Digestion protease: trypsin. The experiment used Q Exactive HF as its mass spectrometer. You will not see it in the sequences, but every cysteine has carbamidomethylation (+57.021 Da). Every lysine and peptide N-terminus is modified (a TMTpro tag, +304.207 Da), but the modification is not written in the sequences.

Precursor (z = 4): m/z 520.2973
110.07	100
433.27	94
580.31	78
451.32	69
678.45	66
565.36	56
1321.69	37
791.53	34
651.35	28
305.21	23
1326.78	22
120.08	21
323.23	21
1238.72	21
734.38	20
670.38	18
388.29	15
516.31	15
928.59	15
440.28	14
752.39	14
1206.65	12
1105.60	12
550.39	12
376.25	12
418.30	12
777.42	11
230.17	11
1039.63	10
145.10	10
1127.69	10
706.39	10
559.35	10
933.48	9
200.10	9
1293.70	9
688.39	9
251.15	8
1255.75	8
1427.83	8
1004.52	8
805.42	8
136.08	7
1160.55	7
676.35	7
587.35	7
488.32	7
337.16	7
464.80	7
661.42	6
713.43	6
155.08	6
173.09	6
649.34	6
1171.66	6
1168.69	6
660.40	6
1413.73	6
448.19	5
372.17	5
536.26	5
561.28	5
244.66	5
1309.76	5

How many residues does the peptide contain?
Peptide length = 14 residues.

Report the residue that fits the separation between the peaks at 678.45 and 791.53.
gap=113.08; residue=leucine or isoleucine (L/I); residue mass=113.08

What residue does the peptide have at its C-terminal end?
Residue: lysine (K).

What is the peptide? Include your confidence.
AGM[Oxidation]ATAQAQHLLNK
Certainty: 99%

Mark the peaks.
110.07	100 imm H
433.27	94 b2+
580.31	78 b3+
451.32	69 y1+
678.45	66 y3+
565.36	56 y2+
1321.69	37 unknown
791.53	34 y4+
651.35	28 b4+
305.21	23 intact tag
1326.78	22 y9+
120.08	21 unknown
323.23	21 unknown
1238.72	21 y8-NH3+
734.38	20 b5-H2O+
670.38	18 unknown
388.29	15 unknown
516.31	15 b3-CH4SO+
928.59	15 y5+
440.28	14 unknown
752.39	14 b5+
1206.65	12 unknown
1105.60	12 unknown
550.39	12 unknown
376.25	12 b1+
418.30	12 unknown
777.42	11 unknown
230.17	11 unknown
1039.63	10 unknown
145.10	10 internal AT-CO
1127.69	10 y7+
706.39	10 unknown
559.35	10 unknown
933.48	9 b7-H2O+
200.10	9 internal AQ
1293.70	9 unknown
688.39	9 b5-CH4SO+
251.15	8 internal HL
1255.75	8 y8+
1427.83	8 y10+
1004.52	8 b8-H2O+
805.42	8 b6-H2O+
136.08	7 unknown
1160.55	7 unknown
676.35	7 unknown
587.35	7 b4-CH4SO+
488.32	7 unknown
337.16	7 internal AQH
464.80	7 y5++
661.42	6 y3-NH3+
713.43	6 unknown
155.08	6 internal AT-H2O
173.09	6 internal AT
649.34	6 unknown
1171.66	6 unknown
1168.69	6 unknown
660.40	6 unknown
1413.73	6 unknown
448.19	5 unknown
372.17	5 unknown
536.26	5 unknown
561.28	5 unknown
244.66	5 unknown
1309.76	5 y9-NH3+

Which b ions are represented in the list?
b1, b2, b3, b4 and b5.

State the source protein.
Glutathione S-transferase kappa 1 (Gstk1, P24473), residues 145 to 158.

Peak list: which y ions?
y1, y2, y3, y4, y5, y7, y8, y9 and y10.

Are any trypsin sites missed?
Missed cleavages: none.